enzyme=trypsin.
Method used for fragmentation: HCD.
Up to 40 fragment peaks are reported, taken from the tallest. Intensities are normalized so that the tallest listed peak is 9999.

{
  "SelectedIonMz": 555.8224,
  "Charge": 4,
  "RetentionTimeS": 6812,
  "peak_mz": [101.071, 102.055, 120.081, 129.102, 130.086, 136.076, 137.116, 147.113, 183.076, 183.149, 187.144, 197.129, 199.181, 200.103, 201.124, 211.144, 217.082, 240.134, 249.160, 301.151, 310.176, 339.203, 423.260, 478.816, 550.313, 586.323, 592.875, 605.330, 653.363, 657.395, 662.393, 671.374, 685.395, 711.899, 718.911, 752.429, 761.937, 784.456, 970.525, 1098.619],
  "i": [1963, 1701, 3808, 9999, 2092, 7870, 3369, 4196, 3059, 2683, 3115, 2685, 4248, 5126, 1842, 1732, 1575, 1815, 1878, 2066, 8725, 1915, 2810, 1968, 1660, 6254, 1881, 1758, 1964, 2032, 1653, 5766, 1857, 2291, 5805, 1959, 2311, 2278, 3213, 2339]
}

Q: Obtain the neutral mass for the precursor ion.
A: First m/z − 1.00728, then × 4: 2219.260 Da.

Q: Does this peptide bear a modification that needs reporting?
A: No reportable modification.

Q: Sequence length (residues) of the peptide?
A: Length: 19 residues.

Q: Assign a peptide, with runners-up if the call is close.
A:
1) AQTLKELPLQKGDIVYIYK | 99%

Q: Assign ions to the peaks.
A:
ion	m/z
y1	147.113
y2	310.176
y3	423.260
y4	586.323
y5	685.395
y8	970.525
y9	1098.619
y12 2+	718.911
b2	200.103
b3	301.151
b6	671.374
b7	784.456
b13 2+	711.899
y1-H2O	129.102
y1-NH3	130.086
y10-NH3 2+	605.330
b2-NH3	183.076
b6-H2O	653.363
internal-LP-CO	183.149
internal-LP	211.144
internal-PLQ	339.203
imm. Q	101.071
imm. E	102.055
imm. Y	136.076

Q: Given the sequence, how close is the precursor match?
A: Using the theoretical m/z of 555.8214, one obtains an error of +1.8 ppm.

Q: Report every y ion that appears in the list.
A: y1, y2, y3, y4, y5, y8, y9 and y12.